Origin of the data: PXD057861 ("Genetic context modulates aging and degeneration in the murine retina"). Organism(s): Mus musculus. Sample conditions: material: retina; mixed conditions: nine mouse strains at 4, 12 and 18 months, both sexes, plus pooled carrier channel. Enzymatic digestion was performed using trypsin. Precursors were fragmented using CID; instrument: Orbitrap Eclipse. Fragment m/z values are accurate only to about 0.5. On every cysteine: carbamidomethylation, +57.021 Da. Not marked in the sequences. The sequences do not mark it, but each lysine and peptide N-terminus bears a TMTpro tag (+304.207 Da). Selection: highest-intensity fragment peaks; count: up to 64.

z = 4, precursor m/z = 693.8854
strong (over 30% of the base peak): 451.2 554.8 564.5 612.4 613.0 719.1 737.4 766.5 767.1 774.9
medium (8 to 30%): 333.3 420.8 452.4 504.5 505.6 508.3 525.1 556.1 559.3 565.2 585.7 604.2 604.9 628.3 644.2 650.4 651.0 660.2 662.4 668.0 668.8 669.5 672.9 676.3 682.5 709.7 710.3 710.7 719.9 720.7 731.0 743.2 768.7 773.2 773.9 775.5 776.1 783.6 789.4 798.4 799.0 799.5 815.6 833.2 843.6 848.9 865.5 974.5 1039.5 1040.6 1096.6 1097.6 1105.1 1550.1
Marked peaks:
451.2  y1
564.5  y2
612.4  y8²⁺
783.6  y11²⁺
833.2  y12²⁺
554.8  b7²⁺
719.1  b10²⁺
1550.1  b11
775.5  b11²⁺
1105.1  b17²⁺
662.4  y3-NH3
766.5  b11-H2O²⁺
843.6  b13-H2O²⁺
650.4  a3
668.8  y9²⁺ or b9²⁺
452.4  y1 M+1
Rank 1: EFPFALVVQTLPGTCEDLK
Chance of being right: 99%
Next best: none
Modified residues: only the fixed ones
Formula: C115[13C]14H204N24[15N]4O36S
Theoretical neutral mass: 2771.5065 Da
Precursor error: +2.2 ppm
Cleavages seen: 6 of 18
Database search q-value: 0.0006
Source protein: Alpha-2-macroglobulin-P (A2m, Q6GQT1)
Taxon: Mus musculus
Observed mass: 2771.512 Da